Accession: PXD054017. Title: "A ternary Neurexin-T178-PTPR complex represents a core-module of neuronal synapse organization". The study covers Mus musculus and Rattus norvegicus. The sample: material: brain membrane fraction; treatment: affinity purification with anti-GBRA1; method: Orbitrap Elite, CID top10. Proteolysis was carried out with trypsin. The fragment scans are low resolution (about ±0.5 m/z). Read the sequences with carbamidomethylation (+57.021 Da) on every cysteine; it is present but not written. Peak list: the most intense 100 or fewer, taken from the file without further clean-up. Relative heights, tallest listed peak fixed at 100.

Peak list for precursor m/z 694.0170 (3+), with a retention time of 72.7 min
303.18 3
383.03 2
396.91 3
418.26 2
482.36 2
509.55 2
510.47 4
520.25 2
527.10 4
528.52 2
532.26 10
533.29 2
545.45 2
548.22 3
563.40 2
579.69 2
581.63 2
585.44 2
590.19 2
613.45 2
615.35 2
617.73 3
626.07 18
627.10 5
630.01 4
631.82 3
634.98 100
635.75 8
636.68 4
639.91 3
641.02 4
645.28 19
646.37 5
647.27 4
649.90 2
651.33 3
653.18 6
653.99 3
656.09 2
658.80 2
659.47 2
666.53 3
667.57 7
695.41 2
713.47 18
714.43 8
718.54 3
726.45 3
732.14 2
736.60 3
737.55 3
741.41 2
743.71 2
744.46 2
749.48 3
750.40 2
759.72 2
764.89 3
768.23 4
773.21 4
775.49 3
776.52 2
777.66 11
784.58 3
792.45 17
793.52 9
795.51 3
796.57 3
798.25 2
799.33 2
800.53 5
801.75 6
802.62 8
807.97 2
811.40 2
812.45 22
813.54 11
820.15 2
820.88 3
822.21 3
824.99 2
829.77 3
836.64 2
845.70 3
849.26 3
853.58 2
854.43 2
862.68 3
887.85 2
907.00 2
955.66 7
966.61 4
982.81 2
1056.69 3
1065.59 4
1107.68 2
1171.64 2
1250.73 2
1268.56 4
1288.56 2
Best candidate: VADQLWVPDTYFLNDK[Formyl]K (strong)
Chemical formula: C97H142N22O29; Intensity explained: 52%; Bonds covered: 10 of 16; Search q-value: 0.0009; Neutral mass: 2079.029 Da; Residues the ladder does not order: V1-L5, T10-Y11, K16-K17
Annotation: 634.98 = y_10^2 | 812.45 = b_7 | 645.28 = y_5 | 626.07 = y_10-H2O^2 | 713.47 = b_6 | 792.45 = y_6 | 777.66 = y_12^2 | 813.54 = b_7 13C | 532.26 = y_4 | 793.52 = y_6 13C | 714.43 = b_6 13C | 646.37 = y_5 13C | 1268.56 = y_10 | 303.18 = y_2 | 1056.69 = y_8 | 1171.64 = y_9 | 533.29 = y_4 13C | 418.26 = y_3 | 1288.56 = b_11